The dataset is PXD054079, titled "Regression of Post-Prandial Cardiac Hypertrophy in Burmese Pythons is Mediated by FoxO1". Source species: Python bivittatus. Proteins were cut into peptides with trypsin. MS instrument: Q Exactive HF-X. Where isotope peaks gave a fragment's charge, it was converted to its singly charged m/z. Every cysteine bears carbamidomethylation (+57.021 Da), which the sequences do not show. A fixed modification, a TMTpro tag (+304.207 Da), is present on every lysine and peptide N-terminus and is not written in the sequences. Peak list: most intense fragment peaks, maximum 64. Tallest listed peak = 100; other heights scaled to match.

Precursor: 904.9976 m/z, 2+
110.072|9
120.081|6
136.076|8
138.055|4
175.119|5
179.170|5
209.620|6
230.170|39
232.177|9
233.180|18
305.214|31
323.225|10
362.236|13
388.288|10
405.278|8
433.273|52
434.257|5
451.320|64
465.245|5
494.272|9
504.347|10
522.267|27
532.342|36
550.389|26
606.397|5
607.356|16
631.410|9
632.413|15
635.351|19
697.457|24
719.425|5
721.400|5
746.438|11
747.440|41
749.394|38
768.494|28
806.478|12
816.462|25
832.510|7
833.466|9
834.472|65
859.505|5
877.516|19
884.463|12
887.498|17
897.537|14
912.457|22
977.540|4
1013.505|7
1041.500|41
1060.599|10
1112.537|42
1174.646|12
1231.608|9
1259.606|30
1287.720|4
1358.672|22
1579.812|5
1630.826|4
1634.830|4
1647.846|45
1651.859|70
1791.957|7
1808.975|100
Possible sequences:
  GCINYEAFVK (prob. 99%)
Molecular formula: C70[13C]14H131N15[15N]4O22S | Monoisotopic mass: 1807.9788 Da | Precursor mass error: +1.0 ppm | Explained intensity: 51% | Cleavages seen: 9 of 9 | Cleavage: one end was not made by the enzyme | Residues the ladder does not order: none
Peak annotations: 120.081 [imm F], 136.076 [imm Y], 305.214 [whole tag], 362.236 [b1], 451.320 [y1], 494.272 [a2], 522.267 [b2], 550.389 [y2], 607.356 [a3], 635.351 [b3], 697.457 [y3], 721.400 [a4], 749.394 [b4], 768.494 [y4], 884.463 [a5], 897.537 [y5], 912.457 [b5], 1013.505 [a6], 1041.500 [b6], 1060.599 [y6], 1112.537 [b7], 1174.646 [y7], 1231.608 [a8], 1259.606 [b8], 1287.720 [y8], 1358.672 [b9], 1808.975 [precursor]